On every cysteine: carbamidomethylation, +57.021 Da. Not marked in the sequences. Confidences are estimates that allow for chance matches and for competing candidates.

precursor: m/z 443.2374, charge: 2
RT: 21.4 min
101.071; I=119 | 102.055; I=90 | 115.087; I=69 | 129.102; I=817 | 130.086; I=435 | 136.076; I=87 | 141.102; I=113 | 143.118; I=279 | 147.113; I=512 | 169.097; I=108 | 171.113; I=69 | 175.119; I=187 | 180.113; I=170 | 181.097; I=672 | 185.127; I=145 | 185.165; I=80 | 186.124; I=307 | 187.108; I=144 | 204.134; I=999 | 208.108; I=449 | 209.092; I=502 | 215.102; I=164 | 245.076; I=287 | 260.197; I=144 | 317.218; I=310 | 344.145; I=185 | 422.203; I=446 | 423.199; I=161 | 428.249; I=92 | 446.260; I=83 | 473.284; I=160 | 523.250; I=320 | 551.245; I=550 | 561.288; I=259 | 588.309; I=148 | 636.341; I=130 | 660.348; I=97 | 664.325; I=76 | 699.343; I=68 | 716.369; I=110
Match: QPVDEIGK
Estimated probability: 0.99
Molecular formula: C38H64N10O14; Calculated monoisotopic mass: 884.4603 Da; Precursor error: -0.1 ppm; Matched intensity: 71%; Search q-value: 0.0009; Protein match: Cysteine desulfurase, mitochondrial (Nfs1, Q9VKD3); Protein positions: 218-225; Species: Drosophila melanogaster; Measured neutral mass: 884.460 Da
Matched peaks: 101.071 [a1] | 102.055 [imm. E] | 129.102 [y1-H2O] | 130.086 [y1-NH3] | 143.118 [int IG-CO] | 147.113 [y1] | 171.113 [int IG] | 186.124 [y2-H2O] | 187.108 [y2-NH3] | 204.134 [y2] | 208.108 [b2-H2O] | 209.092 [b2-NH3] | 215.102 [int VD] | 245.076 [int DE] | 317.218 [y3] | 344.145 [int VDE] | 422.203 [b4-H2O] | 428.249 [y4-H2O] | 446.260 [y4] | 551.245 [b5-H2O] | 561.288 [y5] | 664.325 [b6-H2O]

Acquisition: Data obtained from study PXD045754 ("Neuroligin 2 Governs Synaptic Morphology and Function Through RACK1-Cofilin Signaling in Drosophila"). Sample: Drosophila melanogaster. The study asks how Drosophila Neuroligin 2 (DNlg2) controls F-actin assembly at the neuromuscular junction. Mass spectrometry was used to find DNlg2-interacting proteins. One experiment used GFP-Trap pull-down of EGFP-tagged DNlg2 against a GFP-only control. The other used GST pull-downs of the extracellular and intracellular DNlg2 fragments incubated with adult fly head lysate. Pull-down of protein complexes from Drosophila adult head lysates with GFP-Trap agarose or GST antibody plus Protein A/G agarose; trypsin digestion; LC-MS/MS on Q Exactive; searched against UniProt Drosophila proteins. Sample details: extract: affinity pull-down. Peptides were produced with trypsin as the protease. Spectra from Q Exactive, fragmentation method HCD.